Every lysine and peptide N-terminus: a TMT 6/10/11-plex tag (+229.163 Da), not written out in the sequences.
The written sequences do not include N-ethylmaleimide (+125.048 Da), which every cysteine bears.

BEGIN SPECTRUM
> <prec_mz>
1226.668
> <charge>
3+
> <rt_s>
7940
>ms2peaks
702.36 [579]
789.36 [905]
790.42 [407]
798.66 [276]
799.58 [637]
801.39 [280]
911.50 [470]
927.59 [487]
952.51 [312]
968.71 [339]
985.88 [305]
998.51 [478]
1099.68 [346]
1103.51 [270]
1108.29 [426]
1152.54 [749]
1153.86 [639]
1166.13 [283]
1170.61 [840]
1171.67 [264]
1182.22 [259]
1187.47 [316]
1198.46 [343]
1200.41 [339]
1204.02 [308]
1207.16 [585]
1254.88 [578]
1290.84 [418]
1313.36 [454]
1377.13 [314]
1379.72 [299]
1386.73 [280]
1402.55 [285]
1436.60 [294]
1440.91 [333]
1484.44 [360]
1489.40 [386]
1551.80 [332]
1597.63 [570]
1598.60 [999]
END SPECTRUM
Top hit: EVTVLGVATAPTQVLSNGIPVSN[Deamidated]FTYSPDNK
Confidence in the match: 0.50
Close rivals: EVTVLGVATAPTQVLSN[Deamidated]GIPVSNFTYSPDNK (0.30)
Measured neutral mass: 3676.982 Da
Fragment annotation (top candidate): 702.36: y4; 789.36: y5; 790.42: y5 M+1; 798.66: b14 2+; 927.59: b7; 952.51: y6; 985.88: y16 2+; 998.51: b8; 1099.68: b9; 1170.61: b10; 1171.67: b10 M+1; 1182.22: b22 2+; 1200.41: y8; 1254.88: y21 2+; 1313.36: b24 2+; 1402.55: y10; 1436.60: b26-H2O 2+ or b26-NH3 2+; 1598.60: y12

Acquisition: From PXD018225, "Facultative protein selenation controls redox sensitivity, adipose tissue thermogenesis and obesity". This sample is of Mus musculus origin. The digest was prepared with trypsin. The mass spectrometer used was LTQ Orbitrap Velos, with CID as the fragmentation method. Fragments were measured at unit resolution, so match them within 0.5 m/z.